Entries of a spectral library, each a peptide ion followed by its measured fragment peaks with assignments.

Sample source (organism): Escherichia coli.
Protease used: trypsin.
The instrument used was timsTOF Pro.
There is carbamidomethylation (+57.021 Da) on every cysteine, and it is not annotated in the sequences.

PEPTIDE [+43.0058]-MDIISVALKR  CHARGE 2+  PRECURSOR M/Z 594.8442
290.081 0.014 <b2>
375.169 0.031 <a3>
393.757 0.013 <y7 2+>
403.166 0.059 <b3>
487.335 0.033 <y4>
516.246 0.028 <b4>
586.404 0.030 <y5>
673.434 0.276 <y6>
684.345 0.023 <b6-H2O>
702.346 0.013 <b6>
769.494 0.010 <y7-NH3>
786.519 0.356 <y7>
899.604 0.092 <y8>
1014.624 0.118 <y9>
1145.668 0.106
1171.654 0.033
1188.678 1.000 <parent>
Match probability: 85%